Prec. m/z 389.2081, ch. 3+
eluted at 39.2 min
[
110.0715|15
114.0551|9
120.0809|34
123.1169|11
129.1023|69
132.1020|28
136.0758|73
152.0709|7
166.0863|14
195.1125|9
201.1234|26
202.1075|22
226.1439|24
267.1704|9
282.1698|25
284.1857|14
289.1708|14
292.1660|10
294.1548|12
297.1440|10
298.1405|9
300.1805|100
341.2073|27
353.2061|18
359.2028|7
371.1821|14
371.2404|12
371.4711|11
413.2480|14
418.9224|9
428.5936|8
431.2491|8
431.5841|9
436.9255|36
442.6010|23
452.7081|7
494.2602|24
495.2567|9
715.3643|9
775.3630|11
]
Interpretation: YKDEKEQLI (more likely than not)
Explained peaks: 132.1020 -> y1; 136.0758 -> imm Y; 292.1660 -> b2; 452.7081 -> b7-17(2+); 775.3630 -> b6-18

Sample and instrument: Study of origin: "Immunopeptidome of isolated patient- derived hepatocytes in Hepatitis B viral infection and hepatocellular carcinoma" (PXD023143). Sample: Homo sapiens. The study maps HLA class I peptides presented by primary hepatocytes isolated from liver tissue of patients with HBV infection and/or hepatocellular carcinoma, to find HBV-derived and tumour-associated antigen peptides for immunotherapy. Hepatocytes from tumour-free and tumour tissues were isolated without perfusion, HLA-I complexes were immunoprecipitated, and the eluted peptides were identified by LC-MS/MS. Experimental condition: extract: HLA-I bound peptides (immunoprecipitation). No enzymatic digestion preceded the measurement of these peptides. Instrument = Orbitrap Fusion Lumos; fragmentation = HCD.